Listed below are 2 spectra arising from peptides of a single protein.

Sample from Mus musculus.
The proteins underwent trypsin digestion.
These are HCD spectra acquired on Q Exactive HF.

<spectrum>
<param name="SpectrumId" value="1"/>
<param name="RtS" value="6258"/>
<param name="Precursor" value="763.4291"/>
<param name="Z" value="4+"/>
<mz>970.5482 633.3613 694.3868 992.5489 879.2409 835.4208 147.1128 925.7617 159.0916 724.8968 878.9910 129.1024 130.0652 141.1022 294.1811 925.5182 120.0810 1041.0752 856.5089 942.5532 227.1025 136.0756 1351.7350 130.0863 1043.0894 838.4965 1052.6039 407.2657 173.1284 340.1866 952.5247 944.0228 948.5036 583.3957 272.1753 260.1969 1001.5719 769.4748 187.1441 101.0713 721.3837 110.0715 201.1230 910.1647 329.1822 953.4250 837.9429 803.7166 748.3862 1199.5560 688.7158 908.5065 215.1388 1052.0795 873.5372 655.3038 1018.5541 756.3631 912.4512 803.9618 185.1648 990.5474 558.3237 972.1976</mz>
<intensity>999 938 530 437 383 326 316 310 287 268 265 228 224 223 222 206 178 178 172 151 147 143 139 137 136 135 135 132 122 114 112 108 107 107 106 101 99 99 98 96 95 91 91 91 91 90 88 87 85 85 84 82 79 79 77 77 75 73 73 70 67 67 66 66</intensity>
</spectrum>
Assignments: immonium Q at 101.0713, immonium F at 120.0810, y1-H2O at 129.1024, y1-NH3 at 130.0863, y1 at 147.1128, immonium W at 159.0916, int(LS-CO) at 173.1284, a2 at 185.1648, int(IT-CO) at 187.1441, int(LS) at 201.1230, int(IT) at 215.1388, int(PE) at 227.1025, y2 at 294.1811, int(PEL) at 340.1866, y3 at 407.2657, b5 at 583.3957, y5 at 633.3613, y20+++ at 694.3868, y6 at 748.3862, b6 at 769.4748, y7 at 835.4208, b7-H2O at 838.4965, b7 at 856.5089, y17++ at 908.5065, a8 at 942.5532, y18++ at 944.0228, y8 at 948.5036, b8 at 970.5482, y19++ at 992.5489, b19++ at 1001.5719, y20++ at 1041.0752, b20-H2O++ at 1043.0894
Proposed sequence: IVRITWSNPPAQGARIVAATLSDPELFK
Certainty: secure, 99%

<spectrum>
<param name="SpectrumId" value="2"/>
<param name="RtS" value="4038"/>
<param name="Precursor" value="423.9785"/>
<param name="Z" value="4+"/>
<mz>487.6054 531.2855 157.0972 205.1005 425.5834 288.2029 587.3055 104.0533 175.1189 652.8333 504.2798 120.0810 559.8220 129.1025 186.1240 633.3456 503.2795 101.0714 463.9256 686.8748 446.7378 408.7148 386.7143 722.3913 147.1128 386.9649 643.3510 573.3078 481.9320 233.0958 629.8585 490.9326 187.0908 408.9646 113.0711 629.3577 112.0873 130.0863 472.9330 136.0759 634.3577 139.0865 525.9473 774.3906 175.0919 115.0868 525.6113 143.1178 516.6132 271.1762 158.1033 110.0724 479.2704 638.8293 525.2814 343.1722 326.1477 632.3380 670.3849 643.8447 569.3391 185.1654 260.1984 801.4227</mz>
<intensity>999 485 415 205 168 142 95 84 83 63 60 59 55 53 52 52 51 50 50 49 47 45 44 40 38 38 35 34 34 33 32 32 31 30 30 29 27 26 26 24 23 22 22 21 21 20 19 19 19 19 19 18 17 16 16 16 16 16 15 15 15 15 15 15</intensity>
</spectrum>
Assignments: immonium M at 104.0533, immonium R-NH3 at 112.0873, y1 at 175.1189, a2 at 205.1005, b2 at 233.0958, y2-NH3 at 271.1762, y2 at 288.2029, int(ADR) at 343.1722, y10+++ at 425.5834, y7++ at 446.7378, y11+++ at 463.9256, y12+++ at 487.6054, y8++ at 503.2795, y4 at 504.2798, y13+++ at 531.2855, y9++ at 559.8220, y10-NH3++ at 629.3577, y10-NH3++ isotope at 629.8585, b11++ at 638.8293, y5-NH3 at 643.3510, y11-NH3++ at 686.8748, y12-NH3++ at 722.3913, y6-NH3 at 774.3906, b7 at 801.4227
Proposed sequence: TMADRILTMRSELR
Certainty: secure, 99%

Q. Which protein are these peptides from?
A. Aspartate aminotransferase, cytoplasmic (Got1, P05201).

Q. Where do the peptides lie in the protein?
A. IVRITWSNPPAQGARIVAATLSDPELFK (291-318), TMADRILTMRSELR (326-339).

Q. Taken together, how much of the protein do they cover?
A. 10% (42 of 413 residues).